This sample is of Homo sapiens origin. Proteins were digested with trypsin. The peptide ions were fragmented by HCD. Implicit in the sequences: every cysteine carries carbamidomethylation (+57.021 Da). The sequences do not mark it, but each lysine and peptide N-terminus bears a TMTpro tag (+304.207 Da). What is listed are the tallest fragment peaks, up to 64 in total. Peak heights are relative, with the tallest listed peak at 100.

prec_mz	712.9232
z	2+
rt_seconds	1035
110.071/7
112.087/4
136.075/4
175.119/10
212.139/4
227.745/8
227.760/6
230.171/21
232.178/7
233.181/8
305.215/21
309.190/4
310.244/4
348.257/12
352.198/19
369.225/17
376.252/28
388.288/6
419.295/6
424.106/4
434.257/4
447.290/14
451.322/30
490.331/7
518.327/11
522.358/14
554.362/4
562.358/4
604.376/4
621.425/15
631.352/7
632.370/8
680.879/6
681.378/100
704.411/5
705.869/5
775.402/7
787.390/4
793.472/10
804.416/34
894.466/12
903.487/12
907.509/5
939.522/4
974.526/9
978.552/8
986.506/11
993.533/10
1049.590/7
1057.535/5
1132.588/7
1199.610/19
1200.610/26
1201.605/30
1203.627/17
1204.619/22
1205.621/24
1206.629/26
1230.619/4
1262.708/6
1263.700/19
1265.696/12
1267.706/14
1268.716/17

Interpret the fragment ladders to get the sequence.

The precursor has m/z 712.9232 and charge 2+, which gives a neutral mass of 1423.832 Da.

The y ladder begins at 19.018 (water plus a proton) and is read from the C-terminus:
y1 451.322: +432.304 = K(+304.21)
y2 522.358: +71.036 = A
y3 621.425: +99.067 = V
y5 793.472: +172.047 = perhaps D + G (order unknown)
y6 907.509: +114.037 = N
y7 978.552: +71.043 = A
y8 1049.590: +71.038 = A
From: last y ion; to: whole peptide (MH+); difference: 375.25 = A with the terminal +304.21

b series (read from the N-terminus; start 1.007, a proton):
b1 376.252: +375.245 = A with the terminal +304.21
b2 447.290: +71.038 = A
b3 518.327: +71.037 = A
b4 632.370: +114.043 = N
b6 804.416: +172.046 = perhaps D + G (order unknown)
b7 903.487: +99.071 = V
b8 974.526: +71.039 = A
Going from the last b ion to the whole peptide (MH+ minus water): 432.30 = K(+304.21)

Combined: AAAN[172.046 Da]VAK. These steps give only the mass of each gap.

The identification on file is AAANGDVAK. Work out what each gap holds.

GD weighs 172.048, for the gap of 172.046.
The peptide's calculated mass is 1423.828 Da.

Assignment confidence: very high, 99%
Identified fragments: 305.22 -> cleaved tag; 348.26 -> a1; 376.25 -> b1; 419.30 -> a2; 447.29 -> b2; 451.32 -> y1; 490.33 -> a3; 518.33 -> b3; 522.36 -> y2; 604.38 -> a4; 621.43 -> y3; 632.37 -> b4; 704.41 -> precursor-NH3²⁺; 787.39 -> b6-NH3; 793.47 -> y5; 804.42 -> b6; 903.49 -> b7; 907.51 -> y6; 974.53 -> b8; 978.55 -> y7; 1049.59 -> y8